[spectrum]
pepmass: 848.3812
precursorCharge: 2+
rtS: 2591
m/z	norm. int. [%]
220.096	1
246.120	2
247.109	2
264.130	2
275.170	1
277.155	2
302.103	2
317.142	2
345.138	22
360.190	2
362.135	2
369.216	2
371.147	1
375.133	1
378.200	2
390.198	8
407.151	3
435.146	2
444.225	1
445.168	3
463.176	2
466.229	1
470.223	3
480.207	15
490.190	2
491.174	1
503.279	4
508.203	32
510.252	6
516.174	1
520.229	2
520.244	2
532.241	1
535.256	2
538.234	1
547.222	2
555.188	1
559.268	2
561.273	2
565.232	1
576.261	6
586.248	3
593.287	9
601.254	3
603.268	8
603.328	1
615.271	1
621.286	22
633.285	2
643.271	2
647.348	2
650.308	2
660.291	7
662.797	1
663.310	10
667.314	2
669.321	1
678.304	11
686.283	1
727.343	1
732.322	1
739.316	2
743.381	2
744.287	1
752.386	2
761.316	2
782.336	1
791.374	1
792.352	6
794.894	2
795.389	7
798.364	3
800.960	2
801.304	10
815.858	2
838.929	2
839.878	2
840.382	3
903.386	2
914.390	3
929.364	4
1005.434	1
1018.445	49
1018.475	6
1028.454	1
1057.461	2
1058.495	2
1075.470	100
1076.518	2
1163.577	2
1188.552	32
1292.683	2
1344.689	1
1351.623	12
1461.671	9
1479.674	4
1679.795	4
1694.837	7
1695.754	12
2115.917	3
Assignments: 275.17 = y2 | 390.20 = y3 | 503.28 = y4 | 663.31 = y5 | 792.35 = y6 | 1018.45 = y8 | 1075.47 = y9 | 538.23 = y9^2+ | 1188.55 = y10 | 1351.62 = y11 | 1479.67 = y12 | 345.14 = b3 | 508.20 = b4 | 621.29 = b5 | 678.30 = b6 | 903.39 = y7-18 | 1057.46 = y9-18 | 667.31 = y11-18^2+ | 1461.67 = y12-18 | 490.19 = b4-18 | 491.17 = b4-17 | 603.27 = b5-18 | 660.29 = b6-18 | 317.14 = a3 | 480.21 = a4 | 593.29 = a5 | 650.31 = a6 | 1695.75 = precursor | 277.16 = internal YL | 516.17 = internal PEEC[+57.0215] | 744.29 = internal PEEC[+57.0215]LD
Peptide call: TDQYLGPEEC[+57.0215]LDQK
How sure: 99%
Molecular formula: C71H110N18O28S
Precursor mass error: +1.2 ppm
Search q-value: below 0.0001
Protein match: trypsin (CFI, A0A8K9XLC9)
Position in protein: 75-88

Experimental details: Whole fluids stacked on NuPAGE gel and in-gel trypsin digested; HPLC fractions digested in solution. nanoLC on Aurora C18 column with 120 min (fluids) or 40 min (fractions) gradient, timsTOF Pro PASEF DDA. Protein digestion was performed with trypsin. The mass spectrometer used for acquisition was timsTOF Pro.